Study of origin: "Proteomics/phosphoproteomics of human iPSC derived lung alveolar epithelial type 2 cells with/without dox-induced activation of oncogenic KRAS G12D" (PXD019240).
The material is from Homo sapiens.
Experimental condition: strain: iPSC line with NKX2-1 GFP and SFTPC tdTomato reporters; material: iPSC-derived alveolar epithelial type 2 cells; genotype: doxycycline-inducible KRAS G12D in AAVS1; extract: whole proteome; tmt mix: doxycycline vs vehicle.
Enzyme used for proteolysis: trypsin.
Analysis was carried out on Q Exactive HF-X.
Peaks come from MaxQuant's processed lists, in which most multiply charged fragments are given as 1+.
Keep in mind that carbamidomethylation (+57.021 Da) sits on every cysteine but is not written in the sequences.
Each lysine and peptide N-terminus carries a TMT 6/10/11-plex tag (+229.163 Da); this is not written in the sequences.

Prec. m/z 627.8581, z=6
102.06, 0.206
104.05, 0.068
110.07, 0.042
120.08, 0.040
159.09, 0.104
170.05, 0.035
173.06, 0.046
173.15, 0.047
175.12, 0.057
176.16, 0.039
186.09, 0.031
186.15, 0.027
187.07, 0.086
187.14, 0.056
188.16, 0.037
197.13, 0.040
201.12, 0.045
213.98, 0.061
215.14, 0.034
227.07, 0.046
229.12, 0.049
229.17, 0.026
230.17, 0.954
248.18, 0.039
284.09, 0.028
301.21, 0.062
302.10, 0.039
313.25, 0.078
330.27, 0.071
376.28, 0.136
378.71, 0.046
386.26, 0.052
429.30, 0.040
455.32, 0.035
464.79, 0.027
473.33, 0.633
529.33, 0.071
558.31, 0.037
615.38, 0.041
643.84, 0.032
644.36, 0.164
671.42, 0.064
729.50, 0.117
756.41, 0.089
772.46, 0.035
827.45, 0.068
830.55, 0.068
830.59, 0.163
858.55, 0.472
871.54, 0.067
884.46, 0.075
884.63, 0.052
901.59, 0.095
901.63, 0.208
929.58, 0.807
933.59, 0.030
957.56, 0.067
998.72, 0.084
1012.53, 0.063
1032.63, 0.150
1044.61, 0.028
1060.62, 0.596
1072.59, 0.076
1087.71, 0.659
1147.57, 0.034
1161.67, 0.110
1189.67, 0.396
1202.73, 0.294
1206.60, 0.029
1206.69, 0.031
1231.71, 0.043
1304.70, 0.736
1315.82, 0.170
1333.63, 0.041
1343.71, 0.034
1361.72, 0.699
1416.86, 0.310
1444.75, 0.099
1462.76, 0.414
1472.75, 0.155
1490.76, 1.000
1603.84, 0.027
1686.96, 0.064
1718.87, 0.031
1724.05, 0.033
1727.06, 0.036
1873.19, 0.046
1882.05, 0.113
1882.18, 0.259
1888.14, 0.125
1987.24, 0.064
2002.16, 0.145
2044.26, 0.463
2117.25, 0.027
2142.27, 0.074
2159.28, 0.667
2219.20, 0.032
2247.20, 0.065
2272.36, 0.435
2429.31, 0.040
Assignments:
mz,ion
376.28,y1
473.33,y2
830.59,y3
901.63,y4
1087.71,y5
1202.73,y6
1315.82,y7
1416.86,y8
1873.19,y10
1987.24,y11
2044.26,y12
2159.28,y13
2272.36,y14
301.21,b1
729.50,b3
858.55,b4
929.58,b5
1060.62,b6
1189.67,b7
1304.70,b8
1361.72,b9
1490.76,b10
1603.84,b11
1718.87,b12
2247.20,b15
455.32,y2-H2O
2142.27,y13-NH3
643.84,b8-H2O^2
1343.71,b9-H2O
1472.75,b10-H2O
2429.31,b17-H2O
830.55,a4
901.59,a5
1032.63,a6
1161.67,a7
1462.76,a10
2219.20,a15
173.06,int. DG
187.07,int. GE
187.14,int. TL-CO
197.13,int. TL-H2O
201.12,int. VT
215.14,int. TL
229.12,int. ID
284.09,int. EDG-H2O
302.10,int. EDG
429.30,int. AK
529.33,int. GNK
615.38,int. WAK
644.36,int. DGNK
102.06,immonium E
104.05,immonium M
159.09,immonium W
230.17,whole tag
Peptide candidates:
  AAKEAMEDGEIDGNKVTLDWAKPK | 0.99
PTMs: only the fixed ones | Calculated mass: 3761.1048 Da | Observed mass: 3761.105 Da | Stretches of unproven order: A2-K3